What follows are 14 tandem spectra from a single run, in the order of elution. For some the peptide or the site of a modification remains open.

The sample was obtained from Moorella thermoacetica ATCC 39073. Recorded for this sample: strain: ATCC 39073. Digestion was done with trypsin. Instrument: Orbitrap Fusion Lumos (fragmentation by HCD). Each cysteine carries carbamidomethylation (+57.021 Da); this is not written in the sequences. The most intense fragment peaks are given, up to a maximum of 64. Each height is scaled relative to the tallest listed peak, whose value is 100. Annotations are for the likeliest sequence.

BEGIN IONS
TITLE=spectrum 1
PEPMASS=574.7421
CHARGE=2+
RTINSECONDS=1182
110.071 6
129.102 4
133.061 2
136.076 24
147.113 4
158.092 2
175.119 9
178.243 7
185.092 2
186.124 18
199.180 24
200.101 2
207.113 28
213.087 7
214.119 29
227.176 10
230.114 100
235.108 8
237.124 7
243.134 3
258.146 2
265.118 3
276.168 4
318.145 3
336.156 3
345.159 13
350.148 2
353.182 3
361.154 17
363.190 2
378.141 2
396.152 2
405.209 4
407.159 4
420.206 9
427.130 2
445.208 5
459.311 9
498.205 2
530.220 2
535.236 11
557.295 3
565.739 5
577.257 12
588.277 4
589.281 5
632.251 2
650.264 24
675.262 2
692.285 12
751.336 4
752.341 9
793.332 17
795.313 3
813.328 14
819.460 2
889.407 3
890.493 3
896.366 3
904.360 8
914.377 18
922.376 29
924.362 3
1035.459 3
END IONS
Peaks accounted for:
129.102 y(1)-H2O
136.076 imm Y
147.113 y(1)
207.113 a(2)
235.108 b(2)
258.146 y(2)-H2O
318.145 b(3)-H2O
336.156 b(3)
363.190 y(3)
420.206 y(4)
530.220 y(9)-H2O²⁺
535.236 y(5)
565.739 precursor-H2O²⁺
632.251 y(6)-H2O
650.264 y(6)
795.313 y(7)-H2O
813.328 y(7)
896.366 y(8)-H2O
914.377 y(8)
Top candidate: AYTYDN(deam)GSEK (near certain)
Mods: deamidation on N6 | Mass error: +2.3 ppm | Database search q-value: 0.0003 | Observed mass: 1147.470 Da | Order taken from the database: A1-Y2, S8-E9

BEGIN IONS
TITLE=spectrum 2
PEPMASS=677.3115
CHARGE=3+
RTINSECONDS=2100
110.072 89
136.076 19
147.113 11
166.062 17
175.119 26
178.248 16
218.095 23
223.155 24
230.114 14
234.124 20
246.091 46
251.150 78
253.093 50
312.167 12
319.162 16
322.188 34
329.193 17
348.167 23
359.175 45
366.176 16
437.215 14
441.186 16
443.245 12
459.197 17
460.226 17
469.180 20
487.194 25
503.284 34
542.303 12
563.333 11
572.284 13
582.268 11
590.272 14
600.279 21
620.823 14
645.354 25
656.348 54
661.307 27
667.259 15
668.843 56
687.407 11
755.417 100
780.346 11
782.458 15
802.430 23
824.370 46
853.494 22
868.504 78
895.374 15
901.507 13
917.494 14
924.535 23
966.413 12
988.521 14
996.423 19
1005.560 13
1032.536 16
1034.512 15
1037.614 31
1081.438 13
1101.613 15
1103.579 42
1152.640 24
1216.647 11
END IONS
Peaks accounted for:
110.072 imm H
136.076 imm Y
175.119 y(1)
460.226 y(7)-H2O²⁺
590.272 y(4)
661.307 y(5)
824.370 y(6)
996.423 b(8)
1034.512 y(8)
Top candidate: MLHNEQENPLYAHYDR (very likely)
Mods: none | Mass error: +0.7 ppm | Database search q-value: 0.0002 | Observed mass: 2028.913 Da | Cleavage: one end was not made by the enzyme | Order taken from the database: M1-N8, P9-L10, H13-D15

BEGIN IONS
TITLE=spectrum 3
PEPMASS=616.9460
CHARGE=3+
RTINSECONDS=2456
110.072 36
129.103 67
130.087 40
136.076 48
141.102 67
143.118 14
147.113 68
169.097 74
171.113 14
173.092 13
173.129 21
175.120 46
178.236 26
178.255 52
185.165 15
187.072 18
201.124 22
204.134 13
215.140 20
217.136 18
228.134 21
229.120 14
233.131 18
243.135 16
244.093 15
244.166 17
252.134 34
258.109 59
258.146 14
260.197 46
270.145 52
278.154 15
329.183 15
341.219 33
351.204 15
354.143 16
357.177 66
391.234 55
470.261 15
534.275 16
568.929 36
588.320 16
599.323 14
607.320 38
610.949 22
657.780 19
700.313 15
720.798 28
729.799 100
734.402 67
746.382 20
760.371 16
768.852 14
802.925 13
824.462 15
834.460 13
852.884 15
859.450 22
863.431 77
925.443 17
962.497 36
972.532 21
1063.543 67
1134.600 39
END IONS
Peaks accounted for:
110.072 imm H
129.103 y(1)-H2O
130.087 y(1)-NH3
147.113 y(1)
258.146 internal TVG
391.234 y(3)
568.929 y(17)³⁺
700.313 y(14)²⁺
720.798 b(16)-H2O²⁺
729.799 b(16)²⁺
852.884 y(17)²⁺
Top candidate: GSPAHAAAVNGDTVGDPFK with a calcium ion in place of two protons (+37.947 Da) (unlocalised) (toss-up)
Observed mass: 1847.816 Da

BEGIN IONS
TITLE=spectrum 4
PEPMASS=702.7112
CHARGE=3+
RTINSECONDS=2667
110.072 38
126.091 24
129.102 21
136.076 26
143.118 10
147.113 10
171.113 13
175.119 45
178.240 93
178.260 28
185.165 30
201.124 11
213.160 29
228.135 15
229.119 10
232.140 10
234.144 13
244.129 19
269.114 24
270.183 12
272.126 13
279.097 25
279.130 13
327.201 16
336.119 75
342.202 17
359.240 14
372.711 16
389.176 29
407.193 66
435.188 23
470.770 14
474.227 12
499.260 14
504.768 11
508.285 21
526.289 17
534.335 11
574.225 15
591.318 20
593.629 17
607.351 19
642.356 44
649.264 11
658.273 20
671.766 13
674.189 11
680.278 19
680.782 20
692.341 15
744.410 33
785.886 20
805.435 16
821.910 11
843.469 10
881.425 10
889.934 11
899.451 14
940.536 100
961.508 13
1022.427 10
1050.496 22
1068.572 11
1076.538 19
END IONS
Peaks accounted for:
110.072 imm H
136.076 imm Y
175.119 y(1)
185.165 a(2)
213.160 b(2)
232.140 y(2)
372.711 y(6)²⁺
470.770 y(8)²⁺
499.260 internal VHVY
508.285 y(4)
526.289 y(9)-NH3²⁺
534.335 b(5)
593.629 y(15)³⁺
607.351 y(5)
744.410 y(6)
785.886 y(13)²⁺
843.469 y(7)
881.425 y(15)-NH3²⁺
889.934 y(15)²⁺
899.451 b(8)
940.536 y(8)
1068.572 y(9)
Top candidate: VLIHAYSDHQPVHVYLGR isolated at M+2 (near certain)
Mods: none | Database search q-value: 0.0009 | Observed mass: 2105.112 Da (M+2 peak) | Order taken from the database: V1-L2, H4-A5, Y6-D8, Y15-L16

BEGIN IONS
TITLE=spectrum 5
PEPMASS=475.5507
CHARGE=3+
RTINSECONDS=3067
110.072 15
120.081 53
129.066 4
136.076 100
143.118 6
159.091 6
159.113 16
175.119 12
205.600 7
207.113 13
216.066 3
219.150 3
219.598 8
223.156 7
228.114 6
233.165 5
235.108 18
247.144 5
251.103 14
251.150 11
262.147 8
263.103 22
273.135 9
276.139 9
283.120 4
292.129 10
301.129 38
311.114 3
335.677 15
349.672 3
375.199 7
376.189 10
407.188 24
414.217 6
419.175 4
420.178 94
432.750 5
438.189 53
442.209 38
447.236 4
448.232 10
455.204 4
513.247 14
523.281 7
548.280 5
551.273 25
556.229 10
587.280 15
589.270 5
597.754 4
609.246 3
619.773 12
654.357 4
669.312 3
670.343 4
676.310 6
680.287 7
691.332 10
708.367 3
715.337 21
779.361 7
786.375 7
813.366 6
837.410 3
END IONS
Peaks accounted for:
136.076 imm Y
159.113 a(2)
175.119 y(1)
376.189 y(3)
447.236 y(4)
548.280 y(5)
619.773 y(10)²⁺
669.312 y(11)²⁺
Top candidate: SVNDYLYTASNR with a sodium ion in place of a proton (+21.982 Da) (unlocalised) (long shot)
Observed mass: 1423.630 Da

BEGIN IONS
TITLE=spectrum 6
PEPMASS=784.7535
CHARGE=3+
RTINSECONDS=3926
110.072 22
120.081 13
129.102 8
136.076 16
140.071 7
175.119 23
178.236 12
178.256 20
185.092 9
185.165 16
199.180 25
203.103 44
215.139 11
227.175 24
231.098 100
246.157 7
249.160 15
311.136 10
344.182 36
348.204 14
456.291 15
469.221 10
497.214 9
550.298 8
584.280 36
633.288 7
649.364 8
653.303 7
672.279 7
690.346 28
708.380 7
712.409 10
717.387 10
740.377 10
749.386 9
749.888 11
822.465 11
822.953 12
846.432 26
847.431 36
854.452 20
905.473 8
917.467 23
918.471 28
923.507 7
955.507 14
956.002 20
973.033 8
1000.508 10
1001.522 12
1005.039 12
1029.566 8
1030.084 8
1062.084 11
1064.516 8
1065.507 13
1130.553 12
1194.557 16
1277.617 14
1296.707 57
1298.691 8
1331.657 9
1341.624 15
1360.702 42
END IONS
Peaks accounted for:
110.072 imm H
136.076 imm Y
175.119 y(1)
203.103 a(2)
231.098 b(2)
344.182 b(3)
348.204 internal PLH
456.291 y(4)
712.409 y(6)
717.387 y(12)-CH4SO²⁺
749.386 y(12)²⁺
749.888 y(12)²⁺ 13C
854.452 y(14)²⁺
923.507 y(16)-CH4SO²⁺
955.507 y(16)²⁺
956.002 y(16)²⁺ 13C
973.033 y(17)-CH4SO²⁺
1005.039 y(17)²⁺
1296.707 y(11)-CH4SO
1360.702 y(11)
Top candidate: TELVTTPLHPYM(ox)QLQQPAIR (very likely)
Mods: oxidation on M12 | Mass error: +3.4 ppm | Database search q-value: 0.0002 | Protein match: Respiratory nitrate reductase alpha subunit apoprotein (Moth_1908, Q2RH81) | Observed mass: 2351.239 Da | Order taken from the database: T1-E2, P7-L8, P10-L14, P17-I19

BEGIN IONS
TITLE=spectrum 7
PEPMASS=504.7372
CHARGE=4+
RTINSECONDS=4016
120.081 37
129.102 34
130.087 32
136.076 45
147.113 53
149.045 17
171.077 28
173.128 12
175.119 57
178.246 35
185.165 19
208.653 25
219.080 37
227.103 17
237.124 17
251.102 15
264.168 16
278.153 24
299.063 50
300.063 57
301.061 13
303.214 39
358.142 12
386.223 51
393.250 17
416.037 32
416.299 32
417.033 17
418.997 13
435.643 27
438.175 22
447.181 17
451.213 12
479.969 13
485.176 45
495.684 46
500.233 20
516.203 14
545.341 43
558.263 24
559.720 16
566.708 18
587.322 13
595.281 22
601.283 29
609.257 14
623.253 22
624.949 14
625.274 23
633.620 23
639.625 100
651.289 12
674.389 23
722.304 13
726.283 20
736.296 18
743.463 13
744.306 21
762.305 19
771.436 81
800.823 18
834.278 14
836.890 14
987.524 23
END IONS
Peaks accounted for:
136.076 imm Y
175.119 y(1)
208.653 y(3)²⁺
264.168 y(4)-H2O²⁺
303.214 y(2)
386.223 y(6)²⁺
416.299 y(3)
451.213 y(15)⁴⁺
479.969 y(16)⁴⁺
500.233 precursor-H2O⁴⁺
545.341 y(4)
558.263 y(14)³⁺
601.283 y(15)³⁺
639.625 y(16)³⁺
674.389 y(5)
771.436 y(6)
836.890 y(14)²⁺
Top candidate: VDEGNTVTDYLPEEIKR with a calcium ion in place of two protons (+37.947 Da) (unlocalised) (very likely)
Observed mass: 2014.920 Da

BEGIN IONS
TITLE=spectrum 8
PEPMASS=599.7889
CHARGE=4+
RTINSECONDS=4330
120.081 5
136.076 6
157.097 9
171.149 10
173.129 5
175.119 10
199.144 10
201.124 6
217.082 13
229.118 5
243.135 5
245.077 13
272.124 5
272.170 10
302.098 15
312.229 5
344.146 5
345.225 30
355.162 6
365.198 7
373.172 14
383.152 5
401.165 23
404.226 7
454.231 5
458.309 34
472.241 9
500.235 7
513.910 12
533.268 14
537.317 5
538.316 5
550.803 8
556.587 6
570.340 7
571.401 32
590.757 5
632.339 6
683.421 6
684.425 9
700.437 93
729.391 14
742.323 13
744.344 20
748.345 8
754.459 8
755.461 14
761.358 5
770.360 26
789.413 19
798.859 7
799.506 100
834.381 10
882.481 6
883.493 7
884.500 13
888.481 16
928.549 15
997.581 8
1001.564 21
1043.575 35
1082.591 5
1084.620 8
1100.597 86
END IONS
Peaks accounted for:
120.081 imm F
136.076 imm Y
175.119 y(1)
365.198 y(7)²⁺
404.226 y(4)
533.268 y(5)
632.339 y(6)
729.391 y(7)
742.323 b(14)²⁺
744.344 b(7)
761.358 y(15)-H2O²⁺
770.360 y(15)²⁺
798.859 b(15)²⁺
834.381 b(16)²⁺
Top candidate: RPGDFGNLPAGEAYIAPVEGTAR and a calcium ion in place of two protons (+37.947 Da), position not fixed by the fragments (toss-up)
Observed mass: 2395.126 Da

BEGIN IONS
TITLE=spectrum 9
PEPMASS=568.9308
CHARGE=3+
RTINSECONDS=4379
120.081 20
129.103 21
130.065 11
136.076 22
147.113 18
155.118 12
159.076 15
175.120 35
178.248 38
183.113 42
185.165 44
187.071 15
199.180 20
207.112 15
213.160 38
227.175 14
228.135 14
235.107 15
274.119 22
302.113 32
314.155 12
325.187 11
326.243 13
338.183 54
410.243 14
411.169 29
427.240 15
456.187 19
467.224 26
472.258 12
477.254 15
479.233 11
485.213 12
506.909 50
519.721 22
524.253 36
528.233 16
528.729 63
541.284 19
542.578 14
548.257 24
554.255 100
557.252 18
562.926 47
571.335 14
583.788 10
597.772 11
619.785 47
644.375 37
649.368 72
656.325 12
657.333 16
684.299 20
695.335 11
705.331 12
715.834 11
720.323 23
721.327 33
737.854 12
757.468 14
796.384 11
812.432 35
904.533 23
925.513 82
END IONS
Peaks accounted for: none made
Top candidate: unassigned
Observed mass: 1703.771 Da

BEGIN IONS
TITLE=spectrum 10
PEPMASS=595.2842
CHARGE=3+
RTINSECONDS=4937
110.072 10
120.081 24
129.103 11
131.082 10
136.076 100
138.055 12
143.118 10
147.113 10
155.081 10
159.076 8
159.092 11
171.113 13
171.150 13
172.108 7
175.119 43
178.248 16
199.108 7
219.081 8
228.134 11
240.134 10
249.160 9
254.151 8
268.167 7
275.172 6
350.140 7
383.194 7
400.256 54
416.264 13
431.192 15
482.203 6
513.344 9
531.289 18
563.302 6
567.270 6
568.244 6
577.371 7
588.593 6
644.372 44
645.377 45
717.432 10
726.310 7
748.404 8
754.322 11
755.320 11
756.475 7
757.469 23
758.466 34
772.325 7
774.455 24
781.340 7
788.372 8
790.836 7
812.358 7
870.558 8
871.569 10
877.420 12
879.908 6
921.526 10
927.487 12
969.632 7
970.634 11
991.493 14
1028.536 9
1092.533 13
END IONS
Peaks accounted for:
120.081 imm F
129.103 y(1)-H2O
136.076 imm Y
147.113 y(1)
228.134 internal GVA
254.151 internal PGV
268.167 internal IPG
400.256 y(4)
513.344 y(5)
717.432 y(7)
774.455 y(8)
Top candidate: MGVAGEDEGYGGFIPGVK isolated at M+1 (very likely)
Mods: none | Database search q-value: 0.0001 | Observed mass: 1782.831 Da (M+1 peak) | Order taken from the database: M1-Y10, G12-F13, P15-V17

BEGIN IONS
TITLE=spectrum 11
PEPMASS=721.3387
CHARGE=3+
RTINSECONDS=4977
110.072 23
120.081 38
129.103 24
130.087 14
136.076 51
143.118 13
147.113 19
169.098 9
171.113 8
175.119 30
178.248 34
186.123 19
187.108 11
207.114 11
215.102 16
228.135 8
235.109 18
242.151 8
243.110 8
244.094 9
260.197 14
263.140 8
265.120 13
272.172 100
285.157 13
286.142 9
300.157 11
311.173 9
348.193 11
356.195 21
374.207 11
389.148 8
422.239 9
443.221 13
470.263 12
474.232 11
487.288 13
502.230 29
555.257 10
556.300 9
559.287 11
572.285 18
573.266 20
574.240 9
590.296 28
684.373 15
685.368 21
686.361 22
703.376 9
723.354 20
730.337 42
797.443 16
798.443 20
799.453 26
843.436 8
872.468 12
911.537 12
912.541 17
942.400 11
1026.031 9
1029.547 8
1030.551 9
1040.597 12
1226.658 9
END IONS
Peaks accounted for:
120.081 imm F
129.103 y(1)-H2O
130.087 y(1)-NH3
147.113 y(1)
260.197 y(2)
730.337 y(13)²⁺
843.436 y(7)
Top candidate: FNGGVIDPPSAPEPLDEELK plus a calcium ion in place of two protons (+37.947 Da), site not determined (toss-up)
Observed mass: 2160.994 Da

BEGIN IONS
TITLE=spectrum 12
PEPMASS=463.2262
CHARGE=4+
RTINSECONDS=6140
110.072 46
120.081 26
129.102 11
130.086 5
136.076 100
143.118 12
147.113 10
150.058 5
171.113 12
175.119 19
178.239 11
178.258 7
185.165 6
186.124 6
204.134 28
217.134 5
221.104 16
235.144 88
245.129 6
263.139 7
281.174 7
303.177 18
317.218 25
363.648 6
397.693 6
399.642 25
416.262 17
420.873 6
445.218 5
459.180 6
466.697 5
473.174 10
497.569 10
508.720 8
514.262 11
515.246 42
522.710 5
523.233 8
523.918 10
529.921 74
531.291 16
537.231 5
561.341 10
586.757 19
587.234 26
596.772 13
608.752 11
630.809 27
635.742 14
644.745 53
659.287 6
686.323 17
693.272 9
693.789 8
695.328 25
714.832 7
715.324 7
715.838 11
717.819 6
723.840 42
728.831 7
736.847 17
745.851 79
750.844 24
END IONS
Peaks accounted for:
120.081 imm F
136.076 imm Y
175.119 y(1)
235.144 a(2)
245.129 b(2)-H2O
263.139 b(2)
303.177 y(2)
397.693 y(13)⁴⁺
416.262 y(3)
514.262 y(4)-NH3
531.291 y(4)
686.323 y(11)-H2O²⁺
695.328 y(11)²⁺
736.847 y(12)-H2O²⁺
745.851 y(12)²⁺
Top candidate: YVPTEANFIFVDIQR with a calcium ion in place of two protons (+37.947 Da); the site is not settled (very likely)
Observed mass: 1848.876 Da

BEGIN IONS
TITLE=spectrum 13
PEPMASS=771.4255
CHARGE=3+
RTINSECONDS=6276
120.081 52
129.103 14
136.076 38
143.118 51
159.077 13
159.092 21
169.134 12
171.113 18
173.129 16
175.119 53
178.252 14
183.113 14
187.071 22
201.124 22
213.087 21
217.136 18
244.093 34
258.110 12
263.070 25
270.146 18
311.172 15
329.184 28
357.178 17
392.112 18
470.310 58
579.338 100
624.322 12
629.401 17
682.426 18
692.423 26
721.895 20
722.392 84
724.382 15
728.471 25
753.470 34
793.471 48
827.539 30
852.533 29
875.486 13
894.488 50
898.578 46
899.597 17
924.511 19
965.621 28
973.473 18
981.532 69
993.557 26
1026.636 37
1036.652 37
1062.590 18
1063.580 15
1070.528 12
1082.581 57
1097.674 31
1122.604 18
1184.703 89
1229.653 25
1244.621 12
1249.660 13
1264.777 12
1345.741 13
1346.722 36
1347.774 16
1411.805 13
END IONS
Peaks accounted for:
129.103 y(1)-H2O
173.129 a(2)
183.113 b(2)-H2O
201.124 b(2)
270.146 b(3)-H2O
682.426 y(6)
753.470 y(7)
852.533 y(8)
875.486 y(16)-H2O²⁺
965.621 y(9)
1036.652 y(10)
1264.777 y(12)
1411.805 y(13)
Top candidate: LSSASVQEVM(ox)DLALVAHLATLK (very likely)
Mods: oxidation on M10 | Mass error: +3.9 ppm | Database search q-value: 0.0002 | Observed mass: 2311.255 Da | Cleavage: one end was not made by the enzyme | Order taken from the database: L1-S2, S3-V9, D11-L12, H17-K22

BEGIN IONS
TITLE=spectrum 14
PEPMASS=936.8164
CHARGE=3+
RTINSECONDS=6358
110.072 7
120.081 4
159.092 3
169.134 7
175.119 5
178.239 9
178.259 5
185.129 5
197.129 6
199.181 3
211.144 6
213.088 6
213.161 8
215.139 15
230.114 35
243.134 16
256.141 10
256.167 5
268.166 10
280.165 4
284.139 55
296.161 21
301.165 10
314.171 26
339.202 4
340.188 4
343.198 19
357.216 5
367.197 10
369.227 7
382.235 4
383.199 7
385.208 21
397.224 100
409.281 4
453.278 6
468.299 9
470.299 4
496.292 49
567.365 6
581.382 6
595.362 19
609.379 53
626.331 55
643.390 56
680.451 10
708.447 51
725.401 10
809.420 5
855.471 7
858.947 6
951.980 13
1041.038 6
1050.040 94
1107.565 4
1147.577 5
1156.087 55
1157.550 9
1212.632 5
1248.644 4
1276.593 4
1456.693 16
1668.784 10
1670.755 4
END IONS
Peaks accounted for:
159.092 imm W
175.119 y(1)
215.139 a(2)
243.134 b(2)
256.167 internal LAA
296.161 b(3)-H2O
314.171 b(3)
357.216 a(4)
367.197 b(4)-H2O
385.208 b(4)
643.390 y(6)
809.420 y(14)²⁺
855.471 y(8)
858.947 y(15)²⁺
951.980 y(17)²⁺
1041.038 y(19)-H2O²⁺
1050.040 y(19)²⁺
1107.565 y(20)²⁺
1147.577 y(21)-NH3²⁺
1156.087 y(21)²⁺
1212.632 y(22)²⁺
Top candidate: ELAALPDPVGEVTSMWTRPN(deam)GLQIGR (very likely)
Mods: deamidation on N20 | Mass error: -0.1 ppm | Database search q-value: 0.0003 | Observed mass: 2807.427 Da | Order taken from the database: E1-L2, P8-V9, G10-E11, T13-R18, P19-N20, G21-G25